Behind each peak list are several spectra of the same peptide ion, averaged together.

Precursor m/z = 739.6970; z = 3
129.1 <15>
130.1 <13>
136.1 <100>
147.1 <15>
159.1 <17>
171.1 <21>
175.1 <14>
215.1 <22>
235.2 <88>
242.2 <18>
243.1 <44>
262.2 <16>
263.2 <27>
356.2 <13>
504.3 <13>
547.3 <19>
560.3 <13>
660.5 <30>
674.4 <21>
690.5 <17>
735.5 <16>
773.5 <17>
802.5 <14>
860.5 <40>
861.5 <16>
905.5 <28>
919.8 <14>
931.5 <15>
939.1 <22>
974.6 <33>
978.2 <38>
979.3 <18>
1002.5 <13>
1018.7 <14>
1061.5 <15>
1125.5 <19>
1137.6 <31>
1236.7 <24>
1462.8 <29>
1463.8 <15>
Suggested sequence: YVVQQHPYSLAAWNSYYK
Estimated confidence: fairly high
Calculated monoisotopic mass: 2216.0691 Da
Share of listed intensity explained: 51%
Backbone bonds with an ion: 8 of 17
Identified fragments: 147.1 is y1+, 560.3 is y4+, 674.4 is y5+, 860.5 is y6+, 931.5 is y7+, 1002.5 is y8+, 1462.8 is y12+, 978.2 is y16++, 263.2 is b2+, 129.1 is y1-H2O+, 919.8 is y15-H2O++, 1018.7 is y17-H2O++, 235.2 is a2+, 136.1 is immonium Y, 159.1 is immonium W, 861.5 is y6+ iso1, 1463.8 is y12+ iso1

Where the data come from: Sample species: Zea mays. Ion dissociation was performed by HCD. The fragment scans are low resolution (about ±0.5 m/z).